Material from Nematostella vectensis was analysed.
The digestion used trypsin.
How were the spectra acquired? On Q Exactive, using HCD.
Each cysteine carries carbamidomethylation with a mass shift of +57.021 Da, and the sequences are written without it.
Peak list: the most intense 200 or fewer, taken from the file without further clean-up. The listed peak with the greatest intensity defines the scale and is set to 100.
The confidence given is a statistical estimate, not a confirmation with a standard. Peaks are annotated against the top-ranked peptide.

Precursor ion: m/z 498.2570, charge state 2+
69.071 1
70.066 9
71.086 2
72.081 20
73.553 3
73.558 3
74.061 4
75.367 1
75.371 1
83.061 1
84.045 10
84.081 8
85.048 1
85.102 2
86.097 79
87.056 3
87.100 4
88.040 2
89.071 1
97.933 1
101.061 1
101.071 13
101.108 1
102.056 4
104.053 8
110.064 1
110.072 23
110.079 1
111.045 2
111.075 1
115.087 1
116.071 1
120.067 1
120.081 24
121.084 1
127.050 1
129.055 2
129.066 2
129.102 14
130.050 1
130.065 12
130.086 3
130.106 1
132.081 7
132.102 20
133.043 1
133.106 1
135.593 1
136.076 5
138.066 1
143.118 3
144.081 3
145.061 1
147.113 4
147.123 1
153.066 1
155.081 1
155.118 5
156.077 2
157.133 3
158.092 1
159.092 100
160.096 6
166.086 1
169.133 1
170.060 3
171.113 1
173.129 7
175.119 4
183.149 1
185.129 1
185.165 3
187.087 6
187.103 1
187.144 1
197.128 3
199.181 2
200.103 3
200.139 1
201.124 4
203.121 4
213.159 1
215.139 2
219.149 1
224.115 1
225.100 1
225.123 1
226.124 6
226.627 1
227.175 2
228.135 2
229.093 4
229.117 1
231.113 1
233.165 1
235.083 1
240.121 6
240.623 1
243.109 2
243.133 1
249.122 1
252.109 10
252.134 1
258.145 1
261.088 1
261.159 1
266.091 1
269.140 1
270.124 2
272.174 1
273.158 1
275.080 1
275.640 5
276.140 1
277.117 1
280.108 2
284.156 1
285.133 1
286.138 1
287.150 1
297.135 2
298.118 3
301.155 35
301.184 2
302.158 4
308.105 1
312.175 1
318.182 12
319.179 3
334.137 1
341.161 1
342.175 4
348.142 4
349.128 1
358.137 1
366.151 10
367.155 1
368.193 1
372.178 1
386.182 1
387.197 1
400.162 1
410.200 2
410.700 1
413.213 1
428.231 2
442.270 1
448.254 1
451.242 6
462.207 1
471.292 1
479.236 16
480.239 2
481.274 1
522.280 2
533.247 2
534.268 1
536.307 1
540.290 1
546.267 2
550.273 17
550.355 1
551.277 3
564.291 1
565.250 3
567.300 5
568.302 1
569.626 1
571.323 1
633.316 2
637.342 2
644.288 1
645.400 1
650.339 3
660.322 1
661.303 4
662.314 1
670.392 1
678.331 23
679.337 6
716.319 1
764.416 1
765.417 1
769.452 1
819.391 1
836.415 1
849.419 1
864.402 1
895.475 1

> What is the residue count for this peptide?
Residue count: 8.

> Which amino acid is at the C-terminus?
The residue is leucine or isoleucine (L/I).

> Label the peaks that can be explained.
132.10 [y1 +L]; 318.18 [y2 +W]; 252.11 [b2 +HN]; 366.15 [b3 +N]; 479.24 [b4 +I]; 240.12 [b4++]; 550.27 [b5 +A]; 275.64 [b5++]; 678.33 [b6 +Q]; 428.23 [y3-H2O]; 235.08 [b2-NH3]; 348.14 [b3-H2O]; 349.13 [b3-NH3]; 462.21 [b4-NH3]; 231.11 [b4-H2O++]; 533.25 [b5-NH3]; 660.32 [b6-H2O]; 661.30 [b6-NH3]; 224.12 [a2]; 451.24 [a4]; 522.28 [a5]; 650.34 [a6]; 157.13 [internal IA-CO]; 185.13 [internal IA]; 200.10 [internal AQ]; 200.14 [internal NI-CO]; 228.14 [internal NI]; 229.09 [internal NN]; 342.18 [internal NNI]; 386.18 [internal AQW]; 413.21 [internal NNIA]; 84.05 [imm(Q-NH3)]; 86.10 [imm(L/I)]; 87.06 [imm(N)]; 101.07 [imm(Q)]; 110.07 [imm(H)]; 159.09 [imm(W)]; 85.05 [imm(Q-NH3) 13C]; 87.10 [imm(L/I) 13C]; 111.08 [imm(H) 13C]; 133.11 [y1 13C]; 160.10 [imm(W) 13C]; 240.62 [b4++ 13C]; 276.14 [b5++ 13C]; 367.16 [b3 13C]; 480.24 [b4 13C]; 551.28 [b5 13C]; 679.34 [b6 13C]

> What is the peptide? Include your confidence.
HNNIAQWL
Chance of being right: 0.98

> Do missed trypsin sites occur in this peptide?
It has none.